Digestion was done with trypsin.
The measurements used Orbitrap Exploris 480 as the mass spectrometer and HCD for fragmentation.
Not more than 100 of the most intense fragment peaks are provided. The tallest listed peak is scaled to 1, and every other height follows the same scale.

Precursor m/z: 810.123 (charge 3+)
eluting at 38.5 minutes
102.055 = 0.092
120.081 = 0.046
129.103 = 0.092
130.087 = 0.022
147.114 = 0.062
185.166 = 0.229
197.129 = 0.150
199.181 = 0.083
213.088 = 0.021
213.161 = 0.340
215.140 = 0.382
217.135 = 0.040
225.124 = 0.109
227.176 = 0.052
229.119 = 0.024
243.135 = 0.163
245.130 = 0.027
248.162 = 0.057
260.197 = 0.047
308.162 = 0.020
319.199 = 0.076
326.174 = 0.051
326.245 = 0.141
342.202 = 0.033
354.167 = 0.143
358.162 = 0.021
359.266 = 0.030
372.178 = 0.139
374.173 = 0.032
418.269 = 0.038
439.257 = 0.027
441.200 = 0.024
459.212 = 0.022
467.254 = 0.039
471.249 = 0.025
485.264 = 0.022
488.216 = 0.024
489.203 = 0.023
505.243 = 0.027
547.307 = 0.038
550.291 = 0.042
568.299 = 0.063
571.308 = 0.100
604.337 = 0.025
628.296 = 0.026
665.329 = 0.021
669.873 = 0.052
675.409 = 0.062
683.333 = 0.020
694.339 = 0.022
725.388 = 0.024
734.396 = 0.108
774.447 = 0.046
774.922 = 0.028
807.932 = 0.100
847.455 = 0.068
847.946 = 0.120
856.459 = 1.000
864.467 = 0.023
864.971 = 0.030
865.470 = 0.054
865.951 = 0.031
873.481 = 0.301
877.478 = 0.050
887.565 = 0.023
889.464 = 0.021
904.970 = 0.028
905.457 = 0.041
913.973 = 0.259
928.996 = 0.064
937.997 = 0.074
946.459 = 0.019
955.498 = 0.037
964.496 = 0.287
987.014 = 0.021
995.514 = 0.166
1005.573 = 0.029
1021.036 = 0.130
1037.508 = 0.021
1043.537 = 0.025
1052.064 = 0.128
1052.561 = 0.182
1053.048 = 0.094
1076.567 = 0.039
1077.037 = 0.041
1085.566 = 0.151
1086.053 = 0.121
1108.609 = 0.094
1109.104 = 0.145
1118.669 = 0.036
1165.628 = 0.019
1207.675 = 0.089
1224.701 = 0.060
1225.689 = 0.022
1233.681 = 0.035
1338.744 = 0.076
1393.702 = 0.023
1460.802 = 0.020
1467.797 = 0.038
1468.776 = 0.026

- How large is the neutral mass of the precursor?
  2427.347 Da, the result of (m/z minus 1.00728) times 3.

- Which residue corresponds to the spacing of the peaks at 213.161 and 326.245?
  The separation is 113.084, consistent with leucine or isoleucine (L/I) at residue mass 113.084.

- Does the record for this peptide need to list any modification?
  None to report.

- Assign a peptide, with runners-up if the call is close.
  1) VLLLDEPTSNLDLKNQFEVLK (prob. 0.99)

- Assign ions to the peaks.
  - immonium E, 102.055
- immonium F, 120.081
- y1-H2O, 129.103
- y1-NH3, 130.087
- y1, 147.114
- a2, 185.166
- b2, 213.161
- y2, 260.197
- b3, 326.245
- int. LLD, 342.202
- int. LDE, 358.162
- y3, 359.266
- int. LLDE, 471.249
- int. PTSNLD, 628.296
- y15-H2O^2+, 864.467
- y15-NH3^2+, 864.971
- y15-NH3^2+ isotope, 865.470
- y15^2+, 873.481
- y7, 877.478
- y16-H2O^2+, 928.996
- y16^2+, 937.997
- y17-NH3^2+, 987.014
- y17^2+, 995.514
- y8, 1005.573
- y18-NH3^2+, 1043.537
- y18^2+, 1052.064
- y18^2+ isotope, 1052.561
- b19-NH3^2+, 1076.567
- y19^2+, 1108.609
- y19^2+ isotope, 1109.104
- y9, 1118.669
- y10, 1233.681
- y12, 1460.802

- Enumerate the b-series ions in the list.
  b2 and b3.

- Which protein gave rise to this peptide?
  Iron complex transport system ATP-binding protein (SAMN02745219_00753, A0A1M6CU46, Desulfofundulus thermosubterraneus), residues 156 to 176.

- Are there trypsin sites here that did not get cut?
  1 left uncut: after K14.

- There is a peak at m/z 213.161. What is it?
  You are looking at b2 at m/z 213.161, which corresponds to the first 2 residues (VL), charge 1+.